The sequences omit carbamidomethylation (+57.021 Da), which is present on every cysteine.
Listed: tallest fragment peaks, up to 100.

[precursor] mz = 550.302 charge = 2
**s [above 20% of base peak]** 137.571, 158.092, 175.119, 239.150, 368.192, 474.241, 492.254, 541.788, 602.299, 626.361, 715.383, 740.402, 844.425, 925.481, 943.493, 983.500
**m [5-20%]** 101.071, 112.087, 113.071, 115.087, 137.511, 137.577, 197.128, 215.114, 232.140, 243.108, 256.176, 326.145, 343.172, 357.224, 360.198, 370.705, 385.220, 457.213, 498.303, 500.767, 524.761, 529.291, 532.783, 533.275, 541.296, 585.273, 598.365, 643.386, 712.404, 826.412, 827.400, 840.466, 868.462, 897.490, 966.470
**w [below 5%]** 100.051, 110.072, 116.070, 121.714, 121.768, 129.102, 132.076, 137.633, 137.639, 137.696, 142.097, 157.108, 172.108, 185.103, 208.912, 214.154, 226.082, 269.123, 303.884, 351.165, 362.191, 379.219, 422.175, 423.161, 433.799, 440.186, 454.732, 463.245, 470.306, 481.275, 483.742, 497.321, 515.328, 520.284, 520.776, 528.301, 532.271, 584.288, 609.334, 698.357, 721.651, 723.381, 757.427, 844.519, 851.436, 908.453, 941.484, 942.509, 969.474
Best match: VRELQNQGR [99%]
Bond coverage: 8 of 8; Measured neutral mass: 1098.589 Da; Residues whose order the peaks leave open: none
Peaks accounted for:
844.425: y7
541.788: prec-NH3(2+)
239.150: b2-NH3
715.383: y6
925.481: b8
175.119: y1
602.299: y5
626.361: b5
983.500: y8-NH3
740.402: b6
492.254: y8-NH3(2+)
474.241: y4
368.192: b3-NH3
158.092: y1-NH3
868.462: b7
541.296: prec-H2O(2+)
256.176: b2
498.303: b4
500.767: y8(2+)
385.220: b3
826.412: y7-H2O
897.490: a8
215.114: y2-NH3
112.087: imm. R-NH3
232.140: y2
585.273: y5-NH3
360.198: y3
840.466: a7
457.213: y4-NH3
712.404: a6
357.224: a3
370.705: b6(2+)
827.400: y7-NH3
101.071: imm. Q
243.108: internal QN
598.365: a5
343.172: y3-NH3
908.453: b8-NH3
470.306: a4
481.275: b4-NH3
609.334: b5-NH3
362.191: b6-NH3(2+)
463.245: b8(2+)
723.381: b6-NH3
698.357: y6-NH3
851.436: b7-NH3
454.732: b8-NH3(2+)
157.108: y1-H2O

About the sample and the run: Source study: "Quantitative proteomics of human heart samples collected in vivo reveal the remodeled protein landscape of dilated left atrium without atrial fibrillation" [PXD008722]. Derived from Homo sapiens. Sample details: material: right atrium biopsy; clinical group: mitral valve regurgitation; fraction: 4. Proteolysis was carried out with trypsin. Precursors were fragmented using HCD; instrument: Q Exactive.